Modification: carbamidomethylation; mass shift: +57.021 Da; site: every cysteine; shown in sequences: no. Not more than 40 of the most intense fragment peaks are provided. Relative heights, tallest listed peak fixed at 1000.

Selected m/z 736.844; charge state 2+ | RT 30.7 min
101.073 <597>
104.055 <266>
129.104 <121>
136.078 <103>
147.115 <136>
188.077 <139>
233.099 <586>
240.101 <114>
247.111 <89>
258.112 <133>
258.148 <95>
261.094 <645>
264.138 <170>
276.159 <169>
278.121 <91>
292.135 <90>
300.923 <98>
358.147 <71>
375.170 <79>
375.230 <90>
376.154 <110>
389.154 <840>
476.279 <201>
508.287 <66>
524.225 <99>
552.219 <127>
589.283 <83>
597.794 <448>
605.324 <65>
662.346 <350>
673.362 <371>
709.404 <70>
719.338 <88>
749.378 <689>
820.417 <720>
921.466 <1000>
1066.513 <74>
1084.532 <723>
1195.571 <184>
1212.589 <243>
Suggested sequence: MEQYTASGETVEK
Certainty: 99%
Other candidates: none
Protein match: RNA-binding protein KhpB (khpB, A0AAW8REP2) | Protein positions: 1-13 | Protein's organism: Carnobacterium divergens | Order not fixed by the main ion series: M1-E2
What each peak is: 147.115 = y1; 276.159 = y2; 375.230 = y3; 476.279 = y4; 605.324 = y5; 662.346 = y6; 749.378 = y7; 820.417 = y8; 921.466 = y9; 1084.532 = y10; 1212.589 = y11; 261.094 = b2; 389.154 = b3; 552.219 = b4; 129.104 = y1-H2O; 258.148 = y2-H2O; 1066.513 = y10-H2O; 1195.571 = y11-NH3; 597.794 = y11-H2O 2+; 233.099 = a2; 524.225 = a4; 240.101 = EQ-H2O internal; 258.112 = EQ internal; 264.138 = QY-CO internal; 292.135 = QY internal; 101.073 = imm(Q); 104.055 = imm(M); 136.078 = imm(Y)

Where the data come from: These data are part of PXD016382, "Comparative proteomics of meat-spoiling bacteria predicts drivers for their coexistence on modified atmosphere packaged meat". Sample conditions: material: bacterial cells; medium: meat simulation medium; time: exponential growth phase. enzyme=trypsin. MS2 spectra: HCD, acquired on Q Exactive HF-X.